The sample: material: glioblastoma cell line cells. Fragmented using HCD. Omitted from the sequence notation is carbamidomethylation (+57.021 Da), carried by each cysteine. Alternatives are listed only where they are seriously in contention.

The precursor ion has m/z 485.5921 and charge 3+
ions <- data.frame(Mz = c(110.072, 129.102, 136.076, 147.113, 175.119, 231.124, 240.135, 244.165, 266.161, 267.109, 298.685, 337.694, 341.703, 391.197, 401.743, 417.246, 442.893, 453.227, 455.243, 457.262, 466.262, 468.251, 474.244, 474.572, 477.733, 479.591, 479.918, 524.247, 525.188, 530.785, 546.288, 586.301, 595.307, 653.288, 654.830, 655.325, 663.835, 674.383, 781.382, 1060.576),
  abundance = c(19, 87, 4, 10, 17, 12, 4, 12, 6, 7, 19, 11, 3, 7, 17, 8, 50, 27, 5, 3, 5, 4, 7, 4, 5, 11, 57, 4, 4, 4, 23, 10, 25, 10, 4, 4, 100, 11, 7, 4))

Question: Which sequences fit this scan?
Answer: {"KHEEEKKELER": "99%"}

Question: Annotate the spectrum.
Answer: y1 +R (175.119), y3 +LE (417.246), y4 +E (546.288), y5 +K (674.383), y5^2 (337.694), y6^2 +K (401.743), y7^2 +E (466.262), y8^2 +E (530.785), y9^2 +E (595.307), y10^2 +H (663.835), y10^3 (442.893), b2 +KH (266.161), b4 +EE (524.247), b5 +E (653.288), b6 +K (781.382), b6^2 (391.197), b7^2 +K (455.243), y7-18^2 (457.262), y9-18^2 (586.301), y10-18^2 (654.830), y10-17^2 (655.325), prec-18^3 (479.591), prec-17^3 (479.918), internal-HE (267.109), Imm-H (110.072)